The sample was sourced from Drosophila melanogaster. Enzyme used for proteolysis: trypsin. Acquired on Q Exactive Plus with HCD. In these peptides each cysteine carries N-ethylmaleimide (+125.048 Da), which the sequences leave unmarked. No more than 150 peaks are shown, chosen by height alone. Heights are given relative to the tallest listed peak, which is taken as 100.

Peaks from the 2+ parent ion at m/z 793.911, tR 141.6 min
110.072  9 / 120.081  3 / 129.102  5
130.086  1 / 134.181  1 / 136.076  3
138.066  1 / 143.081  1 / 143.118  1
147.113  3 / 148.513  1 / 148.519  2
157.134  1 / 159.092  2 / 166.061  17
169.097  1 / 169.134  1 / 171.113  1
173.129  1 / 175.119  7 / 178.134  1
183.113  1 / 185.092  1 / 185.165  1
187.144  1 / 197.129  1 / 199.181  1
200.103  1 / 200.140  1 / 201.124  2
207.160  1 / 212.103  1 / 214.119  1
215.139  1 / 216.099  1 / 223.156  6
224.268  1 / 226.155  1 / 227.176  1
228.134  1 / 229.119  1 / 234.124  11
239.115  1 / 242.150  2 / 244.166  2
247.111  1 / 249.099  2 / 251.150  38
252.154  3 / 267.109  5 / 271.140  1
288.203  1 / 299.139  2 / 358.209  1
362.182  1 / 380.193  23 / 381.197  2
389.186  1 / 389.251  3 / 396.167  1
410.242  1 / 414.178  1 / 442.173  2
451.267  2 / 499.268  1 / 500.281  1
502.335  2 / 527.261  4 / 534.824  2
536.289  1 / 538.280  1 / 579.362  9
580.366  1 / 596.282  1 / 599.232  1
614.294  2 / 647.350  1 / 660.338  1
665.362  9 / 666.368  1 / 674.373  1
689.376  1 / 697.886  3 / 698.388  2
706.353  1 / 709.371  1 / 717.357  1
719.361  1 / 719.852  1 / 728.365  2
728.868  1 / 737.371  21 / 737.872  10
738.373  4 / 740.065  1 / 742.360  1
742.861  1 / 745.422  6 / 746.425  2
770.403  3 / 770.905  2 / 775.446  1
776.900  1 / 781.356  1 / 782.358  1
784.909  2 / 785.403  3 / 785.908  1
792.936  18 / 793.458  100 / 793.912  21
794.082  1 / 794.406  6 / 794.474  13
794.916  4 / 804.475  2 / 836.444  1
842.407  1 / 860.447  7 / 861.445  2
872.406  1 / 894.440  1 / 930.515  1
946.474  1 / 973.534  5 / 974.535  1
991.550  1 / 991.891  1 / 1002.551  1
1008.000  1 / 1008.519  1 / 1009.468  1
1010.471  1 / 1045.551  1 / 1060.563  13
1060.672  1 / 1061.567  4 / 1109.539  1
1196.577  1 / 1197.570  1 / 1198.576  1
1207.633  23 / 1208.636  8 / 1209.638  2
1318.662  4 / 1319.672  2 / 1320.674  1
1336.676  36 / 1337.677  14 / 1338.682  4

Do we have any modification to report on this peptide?
None to report.

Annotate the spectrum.
y1 +R 175.119
y2 +I 288.203
y3 +T 389.251
y4 +L 502.335
y6 +NE 745.422
y7 +D 860.447
y8 +I 973.534
y9 +S 1060.563
y10 +F 1207.633
y11 +E 1336.676
y12(2+) +H 737.371
b2 +IH 251.150
b3 +E 380.193
b4 +F 527.261
b5 +S 614.294
b7 +ID 842.407
b10 +NEL 1198.576
y11-H2O 1318.662
y12-H2O(2+) 728.365
b3-H2O 362.182
b5-H2O 596.282
b6-H2O 709.371
a2 223.156
a4 499.268
precursor-H2O(2+) 784.909
precursor-NH3(2+) 785.403
precursor(2+) 793.912
int. SI-CO 173.129
int. SI-H2O 183.113
int. LT-CO 187.144
int. LT-H2O 197.129
int. SI 201.124
int. LT 215.139
int. ID 229.119
int. HE-CO 239.115
int. HE-H2O 249.099
int. HE 267.109
int. HEF-H2O 396.167
int. HEF 414.178
Imm-H 110.072
Imm-F 120.081
b2 isotope 252.154
b3 isotope 381.197
y12-H2O(2+) isotope 728.868
y12(2+) isotope 737.872
y12(2+) 2nd isotope 738.373
y6 isotope 746.425
precursor-NH3(2+) isotope 785.908
y7 isotope 861.445
y8 isotope 974.535
y9 isotope 1061.567
y10 isotope 1208.636
y10 2nd isotope 1209.638
y11-H2O isotope 1319.672
y11-H2O 2nd isotope 1320.674
y11 isotope 1337.677
y11 2nd isotope 1338.682

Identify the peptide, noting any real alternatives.
IHEFSIDNELTIR, 99%

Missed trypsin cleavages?
Missed sites: 0.

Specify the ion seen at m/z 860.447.
The signal at m/z 860.447 is annotated y7: the last 7 residues (DNELTIR), charge 1+.